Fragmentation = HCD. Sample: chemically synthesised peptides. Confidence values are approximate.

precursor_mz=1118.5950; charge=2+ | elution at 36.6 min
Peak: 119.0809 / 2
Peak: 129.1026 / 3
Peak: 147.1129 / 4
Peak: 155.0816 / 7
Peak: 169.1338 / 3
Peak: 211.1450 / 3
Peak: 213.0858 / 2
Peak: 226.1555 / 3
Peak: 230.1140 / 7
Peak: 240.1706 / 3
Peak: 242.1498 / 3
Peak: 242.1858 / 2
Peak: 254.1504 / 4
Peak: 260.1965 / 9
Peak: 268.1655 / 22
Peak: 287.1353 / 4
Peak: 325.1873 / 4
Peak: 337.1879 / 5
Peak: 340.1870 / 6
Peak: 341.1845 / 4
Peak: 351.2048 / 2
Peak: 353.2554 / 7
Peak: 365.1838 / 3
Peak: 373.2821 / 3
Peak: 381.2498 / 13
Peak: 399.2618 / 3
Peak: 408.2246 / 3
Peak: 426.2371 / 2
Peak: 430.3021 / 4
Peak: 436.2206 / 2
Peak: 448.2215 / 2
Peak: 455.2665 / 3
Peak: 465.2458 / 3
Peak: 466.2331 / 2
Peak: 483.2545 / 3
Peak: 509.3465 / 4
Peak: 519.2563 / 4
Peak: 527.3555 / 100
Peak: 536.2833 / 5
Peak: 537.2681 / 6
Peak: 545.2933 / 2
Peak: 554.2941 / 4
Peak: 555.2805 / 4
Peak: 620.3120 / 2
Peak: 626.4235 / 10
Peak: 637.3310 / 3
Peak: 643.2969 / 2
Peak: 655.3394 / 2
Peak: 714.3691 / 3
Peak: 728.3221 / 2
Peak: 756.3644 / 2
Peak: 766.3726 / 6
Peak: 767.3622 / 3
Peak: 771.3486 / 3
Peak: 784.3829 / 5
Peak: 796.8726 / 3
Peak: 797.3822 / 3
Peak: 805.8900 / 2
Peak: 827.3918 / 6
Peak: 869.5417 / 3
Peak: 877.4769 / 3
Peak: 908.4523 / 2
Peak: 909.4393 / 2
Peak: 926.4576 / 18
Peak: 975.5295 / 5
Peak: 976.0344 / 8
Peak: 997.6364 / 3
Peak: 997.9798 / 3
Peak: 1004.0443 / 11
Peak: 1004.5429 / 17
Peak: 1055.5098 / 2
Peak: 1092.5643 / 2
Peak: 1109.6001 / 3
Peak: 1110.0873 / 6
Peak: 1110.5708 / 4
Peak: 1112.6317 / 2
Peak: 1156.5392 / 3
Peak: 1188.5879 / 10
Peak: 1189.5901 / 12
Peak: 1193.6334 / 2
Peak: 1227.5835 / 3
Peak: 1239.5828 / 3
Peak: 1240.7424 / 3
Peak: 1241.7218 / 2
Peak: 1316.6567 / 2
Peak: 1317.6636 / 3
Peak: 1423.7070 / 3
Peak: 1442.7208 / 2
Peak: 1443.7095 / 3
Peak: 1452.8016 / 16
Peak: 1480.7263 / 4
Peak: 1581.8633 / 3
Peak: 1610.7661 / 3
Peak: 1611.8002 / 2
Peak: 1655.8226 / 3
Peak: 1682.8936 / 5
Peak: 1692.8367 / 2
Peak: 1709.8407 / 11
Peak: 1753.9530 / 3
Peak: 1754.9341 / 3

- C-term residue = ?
  Lysine, symbol K.

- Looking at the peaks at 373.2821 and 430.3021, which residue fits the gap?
  The spacing comes out at 57.0200. That corresponds to glycine (G), residue mass 57.0215.

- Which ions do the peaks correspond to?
  y1+ = 147.11, y2+ = 260.20, y3+ = 373.28, y4+ = 430.30, y5+ = 527.36, y6+ = 626.42, y9+ = 869.54, y11+ = 1112.63, y12+ = 1240.74, y14+ = 1452.80, y15+ = 1581.86, y16+ = 1682.89, y17+ = 1753.95, y17++ = 877.48, y19++ = 975.53, y20++ = 1004.04, b2+ = 230.11, b3+ = 287.14, b5+ = 483.25, b6+ = 554.29, b7+ = 655.34, b8+ = 784.38, b12+ = 1239.58, b16+ = 1610.77, b16++ = 805.89, b17+ = 1709.84, y1-H2O+ = 129.10, y2-H2O+ = 242.19, b2-NH3+ = 213.09, b5-H2O+ = 465.25, b5-NH3+ = 466.23, b6-H2O+ = 536.28, b6-NH3+ = 537.27, b7-H2O+ = 637.33, b8-H2O+ = 766.37, b8-NH3+ = 767.36, b16-H2O++ = 796.87, b16-NH3++ = 797.38, prec-H2O++ = 1109.60, prec-NH3++ = 1110.09, int. GP = 155.08, int. GPV = 254.15, int. PVA = 268.17, int. GPVA = 325.19, int. PDK = 341.18, int. PGLL = 381.25, y19++ isotope = 976.03, y20++ isotope = 1004.54

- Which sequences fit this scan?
  TQGPVATEPDKDQGSVVPGLLK
Confidence: 99%

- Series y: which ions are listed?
  y1, y2, y3, y4, y5, y6, y9, y11, y12, y14, y15, y16, y17, y19 and y20.

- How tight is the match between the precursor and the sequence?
  The m/z should be 1118.5946 in theory, so the error is +0.3 ppm.